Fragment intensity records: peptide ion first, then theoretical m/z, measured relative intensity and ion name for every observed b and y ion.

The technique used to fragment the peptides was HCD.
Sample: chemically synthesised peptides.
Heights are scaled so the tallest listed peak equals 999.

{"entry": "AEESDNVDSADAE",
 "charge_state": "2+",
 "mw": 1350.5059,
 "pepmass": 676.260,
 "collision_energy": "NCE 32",
 "mz_values": [148.06, 219.10, 201.09, 745.30, 646.23, 330.13, 334.12, 532.19, 860.33, 417.16, 1133.42, 607.22, 492.19, 405.16, 947.36, 1018.40, 706.29],
 "intensity_values": [999, 570, 414, 244, 134, 120, 109, 95, 68, 55, 50, 47, 37, 35, 31, 18, 9],
 "label": ["y1", "y2", "b2", "b7", "b6", "b3", "y3", "b5", "b8", "b4", "b11", "y6", "y5", "y4", "b9", "b10", "y7"]}

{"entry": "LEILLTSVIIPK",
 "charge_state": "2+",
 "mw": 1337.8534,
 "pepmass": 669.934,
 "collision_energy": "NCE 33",
 "mz_values": [243.13, 244.17, 356.22, 870.57, 147.11, 757.48, 983.65, 469.30, 1096.73, 656.43, 582.39, 869.53, 569.40],
 "intensity_values": [999, 593, 507, 346, 331, 299, 199, 180, 101, 95, 39, 31, 28],
 "label": ["b2", "y2", "b3", "y8", "y1", "y7", "y9", "b4", "y10", "y6", "b5", "b8", "y5"]}

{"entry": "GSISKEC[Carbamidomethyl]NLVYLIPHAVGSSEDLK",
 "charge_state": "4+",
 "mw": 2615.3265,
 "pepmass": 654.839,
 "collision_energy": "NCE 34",
 "mz_values": [570.29, 1139.57, 905.46, 876.39, 260.20, 521.76, 735.35, 147.11, 834.42, 764.90, 626.83, 989.47, 571.30, 1042.52, 495.24, 683.37, 814.44, 762.35, 626.31, 602.31, 786.39, 345.18, 438.70, 145.06, 1121.56, 591.30, 678.33, 1088.54, 375.22, 258.14, 1252.65, 504.27, 510.27, 473.27, 1072.54, 787.07, 1251.60],
 "intensity_values": [999, 601, 340, 331, 319, 309, 242, 236, 221, 203, 162, 144, 112, 102, 91, 79, 78, 77, 71, 65, 63, 60, 53, 50, 45, 42, 41, 38, 37, 37, 36, 28, 25, 24, 22, 21, 19],
 "label": ["y11++", "y11", "y9", "b8", "y2", "y10++", "y7", "y1", "y8", "y14++", "y12++", "b9", "b15+++", "y10", "b9++", "y13++", "y15++", "b7", "b11++", "b6", "b22+++", "b4", "b8++", "b2", "b21++", "y5", "y6", "b10", "y3", "b3", "y12", "y4", "y14+++", "b5", "y19++", "y21+++", "b11"]}

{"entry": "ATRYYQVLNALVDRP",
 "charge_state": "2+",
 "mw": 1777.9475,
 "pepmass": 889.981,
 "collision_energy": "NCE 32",
 "mz_values": [272.17, 832.45, 1507.79, 897.52, 329.19, 590.81, 1124.64, 996.58, 1287.71, 1450.77, 882.45, 1293.69, 784.43, 1180.61, 555.29, 854.46, 1109.57, 116.07, 1392.76, 783.38, 670.39, 995.53, 599.35, 387.20, 486.27, 803.94, 655.32, 173.09, 492.26, 441.73, 647.35, 498.27],
 "intensity_values": [999, 729, 449, 239, 212, 199, 185, 172, 170, 156, 137, 128, 124, 120, 99, 92, 90, 83, 82, 76, 66, 66, 60, 56, 55, 47, 41, 39, 31, 27, 21, 15],
 "label": ["y2", "b14++", "b13", "y8", "b3", "b10++", "y10", "y9", "y11", "y12", "b7", "b11", "y7", "b10", "b9++", "y14++", "b9", "y1", "b12", "b6", "y6", "b8", "y5", "y3", "y4", "y13++", "b5", "b2", "b4", "b7++", "b11++", "b8++"]}

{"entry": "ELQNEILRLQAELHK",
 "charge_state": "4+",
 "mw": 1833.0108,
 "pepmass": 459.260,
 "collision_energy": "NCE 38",
 "mz_values": [554.34, 147.11, 284.17, 610.88, 497.79, 397.26, 597.34, 526.30, 675.40, 243.13, 838.48, 371.19, 614.28, 299.17, 732.42, 485.24, 332.20, 199.13, 369.89],
 "intensity_values": [999, 603, 603, 292, 285, 256, 190, 125, 107, 70, 62, 55, 52, 40, 40, 35, 29, 28, 26],
 "label": ["y9++", "y1", "y2", "y10++", "y8++", "y3", "y5", "y4", "y11++", "b2", "y7", "b3", "b5", "y5++", "y12++", "b4", "y8+++", "y3++", "y9+++"]}

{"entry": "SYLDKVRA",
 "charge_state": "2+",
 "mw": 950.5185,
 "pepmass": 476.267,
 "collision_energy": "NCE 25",
 "mz_values": [701.43, 588.35, 351.22, 251.10, 473.32, 432.75, 345.22, 364.19, 431.74, 479.21, 246.16, 294.68, 706.38, 864.49, 607.31, 237.16],
 "intensity_values": [999, 757, 690, 577, 303, 273, 142, 102, 100, 62, 57, 42, 36, 13, 12, 10],
 "label": ["y6", "y5", "y6++", "b2", "y4", "y7++", "y3", "b3", "b7++", "b4", "y2", "y5++", "b6", "y7", "b5", "y4++"]}

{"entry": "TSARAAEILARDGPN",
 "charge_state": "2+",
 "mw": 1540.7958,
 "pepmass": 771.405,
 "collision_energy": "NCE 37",
 "mz_values": [628.34, 230.11, 687.34, 800.43, 1126.59, 984.55, 742.38, 855.47, 416.23, 1055.55, 913.51, 189.09, 570.83, 705.38, 287.14, 629.30, 656.85, 133.06, 720.88, 400.72, 641.85, 677.37, 402.16, 487.26],
 "intensity_values": [999, 469, 434, 360, 353, 337, 283, 272, 261, 246, 245, 232, 231, 217, 175, 147, 122, 92, 76, 68, 59, 56, 49, 38],
 "label": ["b12++", "y2", "b7", "b8", "y11", "b10", "y7", "y8", "b4", "y10", "b9", "b2", "b11++", "b14++", "y3", "y6", "b13++", "y1", "y14++", "b8++", "y12++", "y13++", "y4", "b5"]}

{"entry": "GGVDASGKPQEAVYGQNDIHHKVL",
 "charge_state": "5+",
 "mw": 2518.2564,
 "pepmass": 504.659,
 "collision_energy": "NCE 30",
 "mz_values": [580.81, 662.34, 513.75, 132.10, 214.12, 329.15, 400.18, 488.27, 496.32, 707.37, 711.88, 441.90, 359.27, 633.38, 769.38, 769.39, 1097.52, 616.65, 549.26, 924.47, 231.17, 487.21, 552.30, 975.54, 373.74, 115.05, 678.36, 659.35, 449.22, 672.33, 861.49, 1026.49, 317.20, 1160.62, 431.25],
 "intensity_values": [999, 912, 290, 242, 218, 207, 207, 206, 205, 179, 176, 160, 145, 119, 114, 114, 106, 103, 103, 98, 87, 87, 85, 79, 75, 58, 54, 52, 48, 45, 41, 37, 31, 28, 27],
 "label": ["y10++", "y11++", "b11++", "y1", "b3", "b4", "b5", "y8++", "y4", "y19+++", "y12++", "y11+++", "y3", "y5", "b9", "y21+++", "b12", "y16+++", "b12++", "y16++", "y2", "b6", "y9++", "y8", "y6++", "b2", "y18+++", "y17+++", "b10++", "b8", "y7", "b11", "y5++", "y10", "y7++"]}

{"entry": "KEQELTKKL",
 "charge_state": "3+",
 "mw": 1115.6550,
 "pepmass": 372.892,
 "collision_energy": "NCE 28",
 "mz_values": [260.20, 489.34, 515.25, 132.10, 494.79, 602.42, 388.29, 301.72, 731.47, 245.17],
 "intensity_values": [999, 849, 643, 552, 488, 386, 304, 277, 254, 245],
 "label": ["y2", "y4", "b4", "y1", "y8++", "y5", "y3", "y5++", "y6", "y4++"]}

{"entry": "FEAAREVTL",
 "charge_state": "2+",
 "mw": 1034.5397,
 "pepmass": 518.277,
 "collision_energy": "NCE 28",
 "mz_values": [759.44, 277.12, 233.15, 803.40, 888.48, 132.10, 688.40, 904.45, 704.34, 348.16, 452.73, 617.36, 402.21, 352.67, 575.29, 419.19, 332.22, 444.74, 380.22, 461.26, 288.15],
 "intensity_values": [999, 459, 318, 300, 183, 154, 144, 140, 91, 60, 60, 44, 43, 36, 23, 4, 4, 3, 3, 1, 1],
 "label": ["y7", "b2", "y2", "b7", "y8", "y1", "y6", "b8", "b6", "b3", "b8++", "y5", "b7++", "b6++", "b5", "b4", "y3", "y8++", "y7++", "y4", "b5++"]}

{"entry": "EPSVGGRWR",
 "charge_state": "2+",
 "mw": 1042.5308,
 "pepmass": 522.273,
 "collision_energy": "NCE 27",
 "mz_values": [457.75, 175.12, 409.23, 631.34, 869.43, 683.35, 361.20, 365.71],
 "intensity_values": [999, 88, 57, 31, 27, 23, 21, 14],
 "label": ["y8++", "y1", "y7++", "y5", "b8", "b7", "y2", "y6++"]}